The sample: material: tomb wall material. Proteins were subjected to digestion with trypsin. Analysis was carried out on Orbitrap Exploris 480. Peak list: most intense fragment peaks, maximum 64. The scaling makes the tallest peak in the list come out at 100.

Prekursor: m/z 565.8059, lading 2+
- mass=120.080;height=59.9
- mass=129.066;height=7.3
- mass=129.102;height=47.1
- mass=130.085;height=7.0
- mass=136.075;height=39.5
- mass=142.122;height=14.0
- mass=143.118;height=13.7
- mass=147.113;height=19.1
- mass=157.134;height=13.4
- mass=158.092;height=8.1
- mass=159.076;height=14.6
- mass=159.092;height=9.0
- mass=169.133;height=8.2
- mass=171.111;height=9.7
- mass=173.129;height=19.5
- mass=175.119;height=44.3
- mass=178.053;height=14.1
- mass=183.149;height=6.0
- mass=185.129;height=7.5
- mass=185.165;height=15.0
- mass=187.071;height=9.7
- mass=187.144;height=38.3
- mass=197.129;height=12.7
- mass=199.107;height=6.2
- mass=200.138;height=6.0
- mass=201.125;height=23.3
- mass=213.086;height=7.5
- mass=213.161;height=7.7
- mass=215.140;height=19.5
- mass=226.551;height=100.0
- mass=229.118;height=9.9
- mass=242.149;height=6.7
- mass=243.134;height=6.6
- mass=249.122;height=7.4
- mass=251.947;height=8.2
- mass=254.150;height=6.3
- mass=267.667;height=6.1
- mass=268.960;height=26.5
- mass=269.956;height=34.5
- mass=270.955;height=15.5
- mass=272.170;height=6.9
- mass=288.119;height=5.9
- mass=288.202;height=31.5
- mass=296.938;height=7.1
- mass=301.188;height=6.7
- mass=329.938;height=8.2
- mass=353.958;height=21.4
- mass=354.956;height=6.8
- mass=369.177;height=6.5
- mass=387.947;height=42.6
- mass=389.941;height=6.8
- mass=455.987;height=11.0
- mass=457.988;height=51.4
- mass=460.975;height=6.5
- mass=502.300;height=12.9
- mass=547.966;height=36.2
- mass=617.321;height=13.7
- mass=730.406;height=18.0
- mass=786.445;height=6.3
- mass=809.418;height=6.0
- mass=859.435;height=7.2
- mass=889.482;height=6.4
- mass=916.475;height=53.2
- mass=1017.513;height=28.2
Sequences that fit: {"ITGELDVDLR": "confident"}
Formula: C48H83N13O18; Calculated monoisotopic mass: 1129.5979 Da; Intensity explained: 26%; Precursor neutral mass: 1129.597 Da; Order not shown by the fragments: V7-D8
Fragment matches:
- mass=120.080;height=59.9 = n/a
- mass=129.066;height=7.3 = n/a
- mass=129.102;height=47.1 = n/a
- mass=130.085;height=7.0 = n/a
- mass=136.075;height=39.5 = n/a
- mass=142.122;height=14.0 = n/a
- mass=143.118;height=13.7 = n/a
- mass=147.113;height=19.1 = n/a
- mass=157.134;height=13.4 = n/a
- mass=158.092;height=8.1 = y1-NH3+
- mass=159.076;height=14.6 = n/a
- mass=159.092;height=9.0 = n/a
- mass=169.133;height=8.2 = n/a
- mass=171.111;height=9.7 = n/a
- mass=173.129;height=19.5 = n/a
- mass=175.119;height=44.3 = y1+
- mass=178.053;height=14.1 = n/a
- mass=183.149;height=6.0 = n/a
- mass=185.129;height=7.5 = n/a
- mass=185.165;height=15.0 = n/a
- mass=187.071;height=9.7 = n/a
- mass=187.144;height=38.3 = a2+
- mass=197.129;height=12.7 = b2-H2O+
- mass=199.107;height=6.2 = n/a
- mass=200.138;height=6.0 = n/a
- mass=201.125;height=23.3 = n/a
- mass=213.086;height=7.5 = n/a
- mass=213.161;height=7.7 = n/a
- mass=215.140;height=19.5 = b2+
- mass=226.551;height=100.0 = n/a
- mass=229.118;height=9.9 = n/a
- mass=242.149;height=6.7 = n/a
- mass=243.134;height=6.6 = n/a
- mass=249.122;height=7.4 = n/a
- mass=251.947;height=8.2 = n/a
- mass=254.150;height=6.3 = b3-H2O+
- mass=267.667;height=6.1 = n/a
- mass=268.960;height=26.5 = n/a
- mass=269.956;height=34.5 = n/a
- mass=270.955;height=15.5 = n/a
- mass=272.170;height=6.9 = n/a
- mass=288.119;height=5.9 = internal-TGE
- mass=288.202;height=31.5 = y2+
- mass=296.938;height=7.1 = n/a
- mass=301.188;height=6.7 = n/a
- mass=329.938;height=8.2 = n/a
- mass=353.958;height=21.4 = n/a
- mass=354.956;height=6.8 = n/a
- mass=369.177;height=6.5 = n/a
- mass=387.947;height=42.6 = n/a
- mass=389.941;height=6.8 = n/a
- mass=455.987;height=11.0 = n/a
- mass=457.988;height=51.4 = n/a
- mass=460.975;height=6.5 = n/a
- mass=502.300;height=12.9 = y4+
- mass=547.966;height=36.2 = n/a
- mass=617.321;height=13.7 = y5+
- mass=730.406;height=18.0 = y6+
- mass=786.445;height=6.3 = n/a
- mass=809.418;height=6.0 = n/a
- mass=859.435;height=7.2 = y7+
- mass=889.482;height=6.4 = n/a
- mass=916.475;height=53.2 = y8+
- mass=1017.513;height=28.2 = y9+